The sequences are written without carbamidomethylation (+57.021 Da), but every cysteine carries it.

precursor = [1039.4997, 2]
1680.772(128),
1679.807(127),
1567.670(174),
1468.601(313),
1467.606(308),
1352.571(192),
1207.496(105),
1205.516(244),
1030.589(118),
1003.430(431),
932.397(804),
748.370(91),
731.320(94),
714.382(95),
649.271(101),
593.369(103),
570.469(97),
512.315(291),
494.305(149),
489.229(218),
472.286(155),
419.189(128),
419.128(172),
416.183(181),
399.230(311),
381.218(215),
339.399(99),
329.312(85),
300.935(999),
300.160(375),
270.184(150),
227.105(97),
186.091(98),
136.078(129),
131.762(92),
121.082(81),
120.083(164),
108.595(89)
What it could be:
1. EGLVLVDFW[Oxidation]APWCGPCR (fairly high, 90%)
PTMs: oxidation on W9
Molecular formula: C95H136N24O25S2
Bonds covered: 10 of 16
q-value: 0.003
Source protein: Thioredoxin (trxA, A0A1D2K295)
Taxon: Brochothrix thermosphacta
Observed mass: 2076.985 Da
Peaks accounted for: 932.397 is y7, 1003.430 is y8, 300.160 is b3, 1468.601 is y11 isotope, 399.230 is b4, 1467.606 is y11, 512.315 is b5, 1205.516 is y9, 489.229 is y4, 381.218 is b4-18, 1352.571 is y10, 120.083 is immonium F, 270.184 is internal-GLV, 494.305 is b5-18, 593.369 is b6-18, 649.271 is y5

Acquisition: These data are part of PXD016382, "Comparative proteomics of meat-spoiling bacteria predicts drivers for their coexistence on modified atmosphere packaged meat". Sample details: material: bacterial cells; medium: meat simulation medium; time: exponential growth phase. Enzymatic digestion was performed using trypsin. Precursors were fragmented using HCD; instrument: Q Exactive HF-X.